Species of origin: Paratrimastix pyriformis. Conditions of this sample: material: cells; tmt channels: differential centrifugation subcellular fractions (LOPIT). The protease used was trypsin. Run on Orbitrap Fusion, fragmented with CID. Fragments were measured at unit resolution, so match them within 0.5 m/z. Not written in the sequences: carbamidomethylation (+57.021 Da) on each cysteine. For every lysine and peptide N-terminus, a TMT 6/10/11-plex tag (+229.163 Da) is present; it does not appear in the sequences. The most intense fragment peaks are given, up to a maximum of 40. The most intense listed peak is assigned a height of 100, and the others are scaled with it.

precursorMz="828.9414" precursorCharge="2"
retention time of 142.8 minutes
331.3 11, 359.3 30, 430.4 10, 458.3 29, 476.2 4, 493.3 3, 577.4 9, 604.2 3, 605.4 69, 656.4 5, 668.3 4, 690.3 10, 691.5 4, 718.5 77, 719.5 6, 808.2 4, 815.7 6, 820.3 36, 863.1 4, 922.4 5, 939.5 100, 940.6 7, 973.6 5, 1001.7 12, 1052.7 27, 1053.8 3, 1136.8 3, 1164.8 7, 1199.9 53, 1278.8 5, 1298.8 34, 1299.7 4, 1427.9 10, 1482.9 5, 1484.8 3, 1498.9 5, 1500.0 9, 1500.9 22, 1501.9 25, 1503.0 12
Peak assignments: 493.3 y4, 656.4 y5, 939.5 y7, 1052.7 y8, 1199.9 y9, 1298.8 y10, 359.3 b1, 458.3 b2, 605.4 b3, 718.5 b4, 815.7 b5, 1001.7 b6, 1164.8 b7, 1278.8 b8, 1482.9 b10, 476.2 y4-NH3, 922.4 y7-NH3, 331.3 a1, 430.4 a2, 577.4 a3, 690.3 a4, 973.6 a6, 1136.8 a7, 820.3 precursor-H2O++, 719.5 b4 isotope, 940.6 y7 isotope, 1053.8 y8 isotope, 1299.7 y10 isotope
Top candidate: EVFLPWYNGFR (firm)
Mods: only the fixed ones
Elemental formula: C79[13C]4H114N17[15N]O18
Explained intensity: 85%
Cleavages seen: 9 of 10
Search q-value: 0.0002
Observed mass: 1655.868 Da
Order not fixed by the main ion series: G9-F10